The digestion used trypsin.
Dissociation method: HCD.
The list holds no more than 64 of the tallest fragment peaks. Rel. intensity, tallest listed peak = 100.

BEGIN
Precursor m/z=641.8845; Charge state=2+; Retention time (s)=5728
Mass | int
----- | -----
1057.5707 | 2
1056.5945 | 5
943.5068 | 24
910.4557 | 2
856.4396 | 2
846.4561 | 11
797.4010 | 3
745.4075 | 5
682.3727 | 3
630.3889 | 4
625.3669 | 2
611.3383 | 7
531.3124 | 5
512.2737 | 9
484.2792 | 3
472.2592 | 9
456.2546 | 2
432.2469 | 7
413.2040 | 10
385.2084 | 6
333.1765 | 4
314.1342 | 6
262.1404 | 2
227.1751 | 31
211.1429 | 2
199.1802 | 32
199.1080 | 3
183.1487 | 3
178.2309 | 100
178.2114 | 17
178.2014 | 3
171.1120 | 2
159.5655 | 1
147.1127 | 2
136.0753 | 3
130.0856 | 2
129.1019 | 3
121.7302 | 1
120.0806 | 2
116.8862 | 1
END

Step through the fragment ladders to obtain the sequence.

Precursor m/z 641.8845, charge 2+, neutral mass 1281.754 Da.

y series | from C-terminus | start H2O + H+ (19.018):
y1 147.1127: +128.0949 = K
y2 262.1404: +115.0277 = D
y3 333.1765: +71.0361 = A
y4 432.2469: +99.0704 = V
y5 531.3124: +99.0655 = V
y6 630.3889: +99.0765 = V
y7 745.4075: +115.0186 = D
y8 846.4561: +101.0486 = T
y9 943.5068: +97.0507 = P
y10 1056.5945: +113.0877 = L/I
Delta mass, final y ion to intact peptide (MH+): 226.17 = perhaps L/I + L/I

From these steps alone: [gap 226.17]LPTDVVVADK. L stands for leucine or isoleucine, which have the same mass.

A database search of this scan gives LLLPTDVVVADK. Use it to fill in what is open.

The gap of 226.17 is LL, calculated 226.168.
Total: 1281.754 Da calculated, 1281.754 Da from the precursor.

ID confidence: firm
Ion assignments:
y1-H2O 129.1019
y1-NH3 130.0856
y1 147.1127
internal-VA 171.1120
internal-LP-CO 183.1487
internal-PT 199.1080
a2 199.1802
internal-LP 211.1429
b2 227.1751
y2 262.1404
internal-PTD 314.1342
y3 333.1765
internal-VVAD 385.2084
internal-PTDV 413.2040
y4 432.2469
y9++ 472.2592
internal-PTDVV 512.2737
y5 531.3124
internal-PTDVVV 611.3383
y6 630.3889
y7 745.4075
y8 846.4561
y9 943.5068
y10 1056.5945